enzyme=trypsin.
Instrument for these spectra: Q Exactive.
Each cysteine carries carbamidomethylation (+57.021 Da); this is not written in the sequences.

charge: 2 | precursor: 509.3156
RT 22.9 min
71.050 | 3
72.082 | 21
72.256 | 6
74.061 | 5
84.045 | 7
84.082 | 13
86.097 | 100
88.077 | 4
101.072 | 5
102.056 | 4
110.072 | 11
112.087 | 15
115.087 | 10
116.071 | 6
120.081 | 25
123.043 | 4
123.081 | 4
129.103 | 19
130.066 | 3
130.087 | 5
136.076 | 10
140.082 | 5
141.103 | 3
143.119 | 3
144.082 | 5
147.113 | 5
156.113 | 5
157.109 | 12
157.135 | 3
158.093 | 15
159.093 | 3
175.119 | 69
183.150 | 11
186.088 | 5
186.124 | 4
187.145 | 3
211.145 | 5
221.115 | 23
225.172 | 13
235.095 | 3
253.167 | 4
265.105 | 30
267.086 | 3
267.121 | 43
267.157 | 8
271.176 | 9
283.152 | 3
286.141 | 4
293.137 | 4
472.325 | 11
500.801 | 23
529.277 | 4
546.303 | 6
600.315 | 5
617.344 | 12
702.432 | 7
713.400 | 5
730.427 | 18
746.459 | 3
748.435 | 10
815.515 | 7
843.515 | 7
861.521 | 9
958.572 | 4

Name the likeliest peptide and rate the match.
1. RLFEALLR	0.99

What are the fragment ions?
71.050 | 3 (none)
72.082 | 21 (none)
72.256 | 6 (none)
74.061 | 5 (none)
84.045 | 7 (E-H2O immonium)
84.082 | 13 (none)
86.097 | 100 (L/I immonium)
88.077 | 4 (none)
101.072 | 5 (none)
102.056 | 4 (E immonium)
110.072 | 11 (none)
112.087 | 15 (R-NH3 immonium)
115.087 | 10 (none)
116.071 | 6 (none)
120.081 | 25 (F immonium)
123.043 | 4 (none)
123.081 | 4 (none)
129.103 | 19 (none)
130.066 | 3 (none)
130.087 | 5 (none)
136.076 | 10 (none)
140.082 | 5 (none)
141.103 | 3 (none)
143.119 | 3 (none)
144.082 | 5 (none)
147.113 | 5 (none)
156.113 | 5 (none)
157.109 | 12 (y1-H2O)
157.135 | 3 (none)
158.093 | 15 (y1-NH3)
159.093 | 3 (none)
175.119 | 69 (y1)
183.150 | 11 (none)
186.088 | 5 (none)
186.124 | 4 (none)
187.145 | 3 (none)
211.145 | 5 (none)
221.115 | 23 (none)
225.172 | 13 (none)
235.095 | 3 (none)
253.167 | 4 (b2-NH3)
265.105 | 30 (none)
267.086 | 3 (none)
267.121 | 43 (none)
267.157 | 8 (none)
271.176 | 9 (y2-NH3)
283.152 | 3 (none)
286.141 | 4 (none)
293.137 | 4 (none)
472.325 | 11 (y4)
500.801 | 23 (prec-NH3++)
529.277 | 4 (b4-NH3)
546.303 | 6 (b4)
600.315 | 5 (b5-NH3)
617.344 | 12 (b5)
702.432 | 7 (a6)
713.400 | 5 (b6-NH3)
730.427 | 18 (b6)
746.459 | 3 (none)
748.435 | 10 (y6)
815.515 | 7 (a7)
843.515 | 7 (b7)
861.521 | 9 (y7)
958.572 | 4 (none)

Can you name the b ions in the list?
b4, b5, b6 and b7.

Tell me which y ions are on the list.
y1, y4, y6 and y7.

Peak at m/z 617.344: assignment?
The peak at m/z 617.344 comes from b5, that is, the first 5 residues (RLFEA), charge 1+.